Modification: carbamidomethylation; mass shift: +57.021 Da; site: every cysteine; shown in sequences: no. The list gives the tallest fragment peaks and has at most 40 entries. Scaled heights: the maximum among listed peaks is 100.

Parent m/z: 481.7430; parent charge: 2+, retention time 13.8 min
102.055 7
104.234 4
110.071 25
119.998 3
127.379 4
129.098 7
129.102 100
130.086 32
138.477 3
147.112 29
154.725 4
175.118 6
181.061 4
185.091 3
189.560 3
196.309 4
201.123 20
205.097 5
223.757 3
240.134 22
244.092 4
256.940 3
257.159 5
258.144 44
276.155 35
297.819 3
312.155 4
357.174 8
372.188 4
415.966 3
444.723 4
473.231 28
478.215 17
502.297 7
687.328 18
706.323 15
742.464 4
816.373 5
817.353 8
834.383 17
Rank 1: KQDISDEK
Probability correct: 99%
Elemental formula: C39H67N11O17
Calculated mass: 961.4716 Da
Precursor mass error: -0.2 ppm
Share of listed intensity explained: 80%
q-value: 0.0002
Protein match: BMA-SGT-1 (bma-sgt-1, A0A0H5S8D1)
Location: 18-25
Assignments: 147.112 (y1 +K), 276.155 (y2 +E), 478.215 (y4 +SD), 706.323 (y6 +DI), 834.383 (y7 +Q), 257.159 (b2 +KQ), 372.188 (b3 +D), 687.328 (b6 +ISD), 816.373 (b7 +E), 129.102 (y1-H2O), 130.086 (y1-NH3), 258.144 (y2-H2O), 817.353 (y7-NH3), 240.134 (b2-NH3), 473.231 (precursor-NH3^2+), 201.123 (int. IS), 244.092 (int. QD), 357.174 (int. QDI), 102.055 (imm(E))

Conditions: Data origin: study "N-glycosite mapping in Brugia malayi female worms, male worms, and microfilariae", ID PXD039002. The sample under study is from Brugia malayi. Conditions of this sample: material: whole worms; time: adult female; treatment: PNGase F deglycosylation in 18O water; extract: total tryptic peptides (no enrichment). For digestion, trypsin was used. These are HCD spectra acquired on Q Exactive.